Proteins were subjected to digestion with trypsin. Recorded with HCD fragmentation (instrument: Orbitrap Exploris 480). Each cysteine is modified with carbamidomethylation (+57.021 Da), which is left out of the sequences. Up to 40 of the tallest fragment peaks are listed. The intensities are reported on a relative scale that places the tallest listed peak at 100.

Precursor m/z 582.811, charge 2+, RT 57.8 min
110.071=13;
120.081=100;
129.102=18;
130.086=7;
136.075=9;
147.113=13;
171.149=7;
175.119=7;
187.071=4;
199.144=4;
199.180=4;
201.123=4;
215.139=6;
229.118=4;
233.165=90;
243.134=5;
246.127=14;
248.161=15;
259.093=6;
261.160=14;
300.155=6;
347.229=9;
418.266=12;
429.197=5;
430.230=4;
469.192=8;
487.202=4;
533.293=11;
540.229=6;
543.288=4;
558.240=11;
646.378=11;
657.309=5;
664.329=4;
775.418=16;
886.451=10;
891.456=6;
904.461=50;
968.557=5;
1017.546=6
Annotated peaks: y1 +K = 147.113, y2 +T = 248.161, y3 +V = 347.229, y4 +A = 418.266, y5 +D = 533.293, y6 +L = 646.378, y7 +E = 775.418, y8 +E = 904.461, y9 +I = 1017.546, b2 +FI = 261.160, y1-H2O = 129.102, y1-NH3 = 130.086, y8-H2O = 886.451, a2 = 233.165, internal DA = 187.071, internal VT = 201.123, internal IE-CO = 215.139, internal LD = 229.118, internal IE = 243.134, internal EE = 259.093, internal LDA = 300.155, internal ELDA = 429.197, internal EELD = 487.202, Imm-F = 120.081
Possible peptides:
#1 FIEELDAVTK, probability 99%
Chemical formula: C53H85N11O18; Share of listed intensity explained: 79%; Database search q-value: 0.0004